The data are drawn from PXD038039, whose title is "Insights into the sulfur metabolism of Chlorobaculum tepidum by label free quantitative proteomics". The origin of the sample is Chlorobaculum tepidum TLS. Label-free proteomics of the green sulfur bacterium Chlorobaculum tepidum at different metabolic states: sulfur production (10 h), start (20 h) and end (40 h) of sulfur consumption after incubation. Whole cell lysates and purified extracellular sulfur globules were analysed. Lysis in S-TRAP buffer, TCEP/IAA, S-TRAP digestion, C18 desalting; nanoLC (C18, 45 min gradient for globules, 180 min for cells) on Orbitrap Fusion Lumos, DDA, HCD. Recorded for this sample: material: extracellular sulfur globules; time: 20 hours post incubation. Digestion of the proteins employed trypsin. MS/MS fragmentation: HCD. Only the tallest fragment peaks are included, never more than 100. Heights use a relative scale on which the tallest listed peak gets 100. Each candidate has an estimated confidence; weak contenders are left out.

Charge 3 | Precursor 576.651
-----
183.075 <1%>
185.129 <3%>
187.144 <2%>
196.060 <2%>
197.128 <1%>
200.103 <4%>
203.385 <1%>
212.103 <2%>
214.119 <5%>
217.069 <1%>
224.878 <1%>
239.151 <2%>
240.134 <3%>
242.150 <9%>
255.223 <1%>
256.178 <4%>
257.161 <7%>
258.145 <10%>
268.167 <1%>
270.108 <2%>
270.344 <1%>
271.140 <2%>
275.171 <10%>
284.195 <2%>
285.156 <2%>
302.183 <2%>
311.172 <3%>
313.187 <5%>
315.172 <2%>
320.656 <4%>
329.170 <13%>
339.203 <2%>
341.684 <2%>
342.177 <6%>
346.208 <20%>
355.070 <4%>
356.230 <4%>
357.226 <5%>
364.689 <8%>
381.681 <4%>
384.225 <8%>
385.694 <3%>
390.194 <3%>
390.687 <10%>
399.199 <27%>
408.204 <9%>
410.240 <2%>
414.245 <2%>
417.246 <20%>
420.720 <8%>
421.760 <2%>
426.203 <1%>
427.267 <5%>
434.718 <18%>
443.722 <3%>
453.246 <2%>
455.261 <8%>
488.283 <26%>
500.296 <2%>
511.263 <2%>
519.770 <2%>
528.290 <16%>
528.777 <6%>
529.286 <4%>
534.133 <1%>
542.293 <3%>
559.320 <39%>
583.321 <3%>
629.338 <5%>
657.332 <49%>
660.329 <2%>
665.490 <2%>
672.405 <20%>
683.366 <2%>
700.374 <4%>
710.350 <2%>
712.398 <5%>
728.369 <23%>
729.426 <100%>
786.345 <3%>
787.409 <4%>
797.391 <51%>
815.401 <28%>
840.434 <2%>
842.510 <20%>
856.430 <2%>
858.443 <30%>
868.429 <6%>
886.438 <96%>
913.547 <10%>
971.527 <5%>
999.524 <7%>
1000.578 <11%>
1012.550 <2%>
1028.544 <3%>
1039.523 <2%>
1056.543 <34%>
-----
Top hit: RVTGNEASAIGLAAAAQK [99%]
PTMs: none
Molecular formula: C72H126N24O25
Explained intensity: 87%
Bond coverage: 15 of 17
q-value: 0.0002
Protein: Alpha oxoglutarate ferredoxin oxidoreductase, alpha subunit (CT0163, Q8KG07)
Position in protein: 247-264
Protein's organism: Chlorobaculum tepidum
Observed mass: 1726.931 Da
What each peak is: 729.426 y8 | 886.438 b9 | 797.391 b8-18 | 657.332 b6 | 559.320 y6 | 1056.543 b11 | 858.443 a9 | 815.401 b8 | 399.199 b8-18^2 | 488.283 y5 | 728.369 b7 | 842.510 y9 | 672.405 y7 | 346.208 y3 | 417.246 y4 | 434.718 b9-18^2 | 528.290 b5 | 329.170 b6^2 | 1000.578 y11 | 275.171 y2 | 258.145 y2-17 | 913.547 y10 | 408.204 b8^2 | 242.150 int AIG | 364.689 b7^2 | 999.524 b10 | 257.161 y2-18 | 868.429 b9-18 | 342.177 int AAAQ | 528.777 b11^2 | 313.187 int GLAA | 357.226 b3 | 214.119 int AAA | 712.398 y8-17 | 971.527 a10 | 629.338 a6 | 200.103 int AQ | 320.656 b6-17^2 | 700.374 a7 | 787.409 a8 | 256.178 b2 | 443.722 b9^2 | 185.129 int AI | 1028.544 a11 | 542.293 y6-17 | 519.770 b11-18^2 | 285.156 int AAAA | 239.151 b2-17 | 271.140 int AAQ | 500.296 a5 | 511.263 b5-17 | 414.245 b4 | 683.366 b15-17^2 | 1039.523 b11-17 | 421.760 y9^2 | 284.195 int IGL